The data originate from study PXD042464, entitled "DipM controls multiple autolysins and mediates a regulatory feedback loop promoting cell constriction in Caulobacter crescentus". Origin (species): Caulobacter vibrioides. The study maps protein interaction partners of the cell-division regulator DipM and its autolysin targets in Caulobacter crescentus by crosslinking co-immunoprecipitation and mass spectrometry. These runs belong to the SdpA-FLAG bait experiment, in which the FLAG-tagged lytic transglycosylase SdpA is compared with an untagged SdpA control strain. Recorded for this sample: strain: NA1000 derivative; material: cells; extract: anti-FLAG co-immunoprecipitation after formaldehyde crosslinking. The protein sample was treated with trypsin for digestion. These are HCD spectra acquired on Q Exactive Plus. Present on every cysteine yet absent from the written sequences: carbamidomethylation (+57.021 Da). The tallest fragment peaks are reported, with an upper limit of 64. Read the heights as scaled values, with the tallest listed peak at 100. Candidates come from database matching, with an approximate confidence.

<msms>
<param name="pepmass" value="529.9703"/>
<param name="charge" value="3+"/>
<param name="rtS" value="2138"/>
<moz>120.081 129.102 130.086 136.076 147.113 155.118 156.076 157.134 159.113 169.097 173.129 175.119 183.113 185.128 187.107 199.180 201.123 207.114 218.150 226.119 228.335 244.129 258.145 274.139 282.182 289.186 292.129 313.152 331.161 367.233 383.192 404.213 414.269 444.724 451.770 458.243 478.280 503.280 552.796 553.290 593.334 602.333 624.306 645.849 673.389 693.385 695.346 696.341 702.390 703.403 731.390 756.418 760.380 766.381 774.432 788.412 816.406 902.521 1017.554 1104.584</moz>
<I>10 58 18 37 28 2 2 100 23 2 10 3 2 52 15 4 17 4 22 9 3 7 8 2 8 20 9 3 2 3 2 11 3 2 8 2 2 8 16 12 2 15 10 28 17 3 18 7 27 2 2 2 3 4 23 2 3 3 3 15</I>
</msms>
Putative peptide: ALLSVSDKTGLVDAAK [0.99]
Calculated monoisotopic mass: 1586.8879 Da
Intensity explained: 75%
Backbone bonds with an ion: 13 of 15
Protein: Bifunctional purine biosynthesis protein PurH (purH, Q9ABY4)
Protein positions: 19-34
Species: Caulobacter vibrioides
Peaks accounted for:
- 147.113: y1
- 218.150: y2
- 289.186: y3
- 404.213: y4
- 503.280: y5
- 673.389: y7
- 774.432: y8
- 902.521: y9
- 451.770: y9²⁺
- 1017.554: y10
- 1104.584: y11
- 552.796: y11²⁺
- 602.333: y12²⁺
- 645.849: y13²⁺
- 702.390: y14²⁺
- 185.128: b2
- 129.102: y1-H2O
- 130.086: y1-NH3
- 201.123: y2-NH3
- 756.418: y8-H2O
- 593.334: y12-H2O²⁺
- 693.385: y14-H2O²⁺
- 367.233: b4-H2O
- 157.134: a2
- 159.113: internal SV-CO
- 169.097: internal SV-H2O
- 187.107: internal SV
- 244.129: internal DK
- 274.139: internal SVS
- 313.152: internal SDK-H2O
- 331.161: internal SDK